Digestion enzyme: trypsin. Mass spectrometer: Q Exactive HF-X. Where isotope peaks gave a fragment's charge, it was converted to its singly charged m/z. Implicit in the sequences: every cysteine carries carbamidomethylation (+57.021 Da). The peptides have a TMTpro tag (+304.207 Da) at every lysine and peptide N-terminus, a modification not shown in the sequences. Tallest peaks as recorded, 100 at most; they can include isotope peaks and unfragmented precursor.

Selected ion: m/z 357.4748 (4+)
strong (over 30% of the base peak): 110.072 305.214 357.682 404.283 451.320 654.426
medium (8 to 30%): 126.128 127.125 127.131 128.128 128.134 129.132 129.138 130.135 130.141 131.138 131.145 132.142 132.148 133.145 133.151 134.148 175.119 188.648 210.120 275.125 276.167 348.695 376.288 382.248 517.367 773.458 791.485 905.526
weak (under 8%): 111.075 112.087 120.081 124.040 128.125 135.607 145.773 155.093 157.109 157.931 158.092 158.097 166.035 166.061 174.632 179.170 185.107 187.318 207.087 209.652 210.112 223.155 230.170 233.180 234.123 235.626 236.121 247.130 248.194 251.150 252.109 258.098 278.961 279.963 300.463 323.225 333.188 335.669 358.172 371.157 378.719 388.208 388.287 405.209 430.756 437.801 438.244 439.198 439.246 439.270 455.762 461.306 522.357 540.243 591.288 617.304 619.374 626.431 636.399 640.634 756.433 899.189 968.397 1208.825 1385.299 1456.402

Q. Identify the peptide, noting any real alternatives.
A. VLHHNAK
Est. probability: 0.99

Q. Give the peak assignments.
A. 451.320 (y1) | 522.357 (y2) | 636.399 (y3) | 773.458 (y4) | 455.762 (y5^2+) | 404.283 (b1) | 517.367 (b2) | 654.426 (b3) | 791.485 (b4) | 905.526 (b5) | 619.374 (y3-17) | 756.433 (y4-17) | 378.719 (y4-17^2+) | 376.288 (a1) | 626.431 (a3) | 223.155 (internal LH-28) | 247.130 (internal HH-28) | 251.150 (internal LH) | 252.109 (internal HN) | 275.125 (internal HH) | 388.208 (internal LHH) | 110.072 (imm H) | 305.214 (cleaved tag) | 126.128 (tag reporter) | 127.125 (tag reporter) | 127.131 (tag reporter) | 128.125 (tag reporter) | 128.128 (tag reporter) | 128.134 (tag reporter) | 129.132 (tag reporter) | 129.138 (tag reporter) | 130.135 (tag reporter) | 130.141 (tag reporter) | 131.138 (tag reporter) | 131.145 (tag reporter) | 132.142 (tag reporter) | 132.148 (tag reporter) | 133.145 (tag reporter) | 133.151 (tag reporter) | 134.148 (tag reporter) | 111.075 (imm H isotope)